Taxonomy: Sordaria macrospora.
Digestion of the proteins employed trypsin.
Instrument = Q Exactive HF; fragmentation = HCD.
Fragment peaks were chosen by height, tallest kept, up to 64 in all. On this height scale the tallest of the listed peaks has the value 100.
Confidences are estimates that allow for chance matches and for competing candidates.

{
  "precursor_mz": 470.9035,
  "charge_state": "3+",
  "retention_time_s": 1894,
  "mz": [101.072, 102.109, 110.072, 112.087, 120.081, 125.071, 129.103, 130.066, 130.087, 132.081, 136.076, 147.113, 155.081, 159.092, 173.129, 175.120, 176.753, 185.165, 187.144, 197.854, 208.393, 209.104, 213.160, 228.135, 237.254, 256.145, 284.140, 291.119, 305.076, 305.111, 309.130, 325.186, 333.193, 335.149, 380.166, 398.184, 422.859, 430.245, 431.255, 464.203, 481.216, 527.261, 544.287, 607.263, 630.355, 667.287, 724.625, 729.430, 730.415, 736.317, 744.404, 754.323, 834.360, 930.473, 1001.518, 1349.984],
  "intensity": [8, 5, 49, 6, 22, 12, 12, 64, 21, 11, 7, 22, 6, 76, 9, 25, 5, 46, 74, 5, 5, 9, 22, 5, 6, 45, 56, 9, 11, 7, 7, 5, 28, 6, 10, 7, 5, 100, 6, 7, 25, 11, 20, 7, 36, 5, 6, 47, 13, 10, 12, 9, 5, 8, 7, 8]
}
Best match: TGNHAWSLNPWK [secure]
Error: +3.3 ppm | Cleavages seen: 8 of 11 | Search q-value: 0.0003 | Precursor neutral mass: 1409.689 Da | Residues the ladder does not order: T1-H4
Labelled peaks: 147.113 y1 | 333.193 y2 | 430.245 y3 | 544.287 y4 | 744.404 y6 | 930.473 y7 | 1001.518 y8 | 481.216 b5 | 667.287 b6 | 754.323 b7 | 129.103 y1-H2O | 130.087 y1-NH3 | 527.261 y4-NH3 | 736.317 b7-H2O | 309.130 internal-GNH | 325.186 internal-LNP | 380.166 internal-GNHA | 398.184 internal-NPW | 110.072 immonium H | 159.092 immonium W